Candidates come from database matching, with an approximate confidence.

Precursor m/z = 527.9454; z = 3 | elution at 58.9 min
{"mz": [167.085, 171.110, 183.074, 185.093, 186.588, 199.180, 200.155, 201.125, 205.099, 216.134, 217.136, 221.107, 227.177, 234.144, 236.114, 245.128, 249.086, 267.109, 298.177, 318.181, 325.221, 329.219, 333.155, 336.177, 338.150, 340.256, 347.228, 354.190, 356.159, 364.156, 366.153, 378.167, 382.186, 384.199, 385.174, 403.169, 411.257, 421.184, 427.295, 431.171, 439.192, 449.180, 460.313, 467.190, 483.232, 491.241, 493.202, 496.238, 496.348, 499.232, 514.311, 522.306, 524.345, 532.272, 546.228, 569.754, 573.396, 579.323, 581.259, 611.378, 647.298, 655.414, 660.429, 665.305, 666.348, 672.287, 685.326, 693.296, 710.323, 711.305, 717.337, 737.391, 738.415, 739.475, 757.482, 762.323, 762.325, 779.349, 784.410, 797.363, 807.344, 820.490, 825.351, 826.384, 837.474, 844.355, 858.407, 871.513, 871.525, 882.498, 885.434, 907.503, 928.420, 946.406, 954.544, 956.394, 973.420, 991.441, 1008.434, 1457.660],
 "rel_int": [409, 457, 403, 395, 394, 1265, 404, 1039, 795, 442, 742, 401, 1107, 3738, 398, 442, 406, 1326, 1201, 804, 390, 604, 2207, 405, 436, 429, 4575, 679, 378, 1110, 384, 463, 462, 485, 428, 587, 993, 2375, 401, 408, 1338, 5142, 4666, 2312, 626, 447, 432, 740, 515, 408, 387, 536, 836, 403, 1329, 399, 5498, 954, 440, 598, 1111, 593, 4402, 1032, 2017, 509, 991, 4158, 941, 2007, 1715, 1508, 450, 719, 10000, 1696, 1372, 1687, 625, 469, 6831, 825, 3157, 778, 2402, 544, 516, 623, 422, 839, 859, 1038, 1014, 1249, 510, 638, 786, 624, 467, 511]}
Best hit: EAEHPFNPSILLSK 99%
Modified residues: none | Precursor error: -3.5 ppm | Intensity explained: 57% | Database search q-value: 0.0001 | Measured neutral mass: 1580.814 Da | Order not shown by the fragments: E1-H4, P5-F6, S13-K14
Ion assignments:
b2-H2O: 183.074
internal PS: 185.093
internal IL-CO: 199.180
internal SI: 201.125
y2-H2O: 216.134
internal IL: 227.177
y2: 234.144
internal PF: 245.128
internal EH: 267.109
internal PSI: 298.177
y3-H2O: 329.219
y3: 347.228
b6 2+: 356.159
internal HPF: 382.186
internal PSIL: 411.257
a4: 439.192
b4-H2O: 449.180
y4: 460.313
b4: 467.190
internal PSILL: 524.345
b5-H2O: 546.228
y5: 573.396
internal PSILLS: 611.378
y6: 660.429
b6-H2O: 693.296
b6: 711.305
y7-H2O: 739.475
y7: 757.482
b7-H2O: 807.344
b7: 825.351
y8: 871.525

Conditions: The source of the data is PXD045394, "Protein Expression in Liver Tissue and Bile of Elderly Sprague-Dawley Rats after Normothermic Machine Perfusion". The sample analysed here came from Rattus norvegicus. Recorded for this sample: strain: Sprague-Dawley; material: liver tissue. Proteins were digested with trypsin. Instrument used: impact II.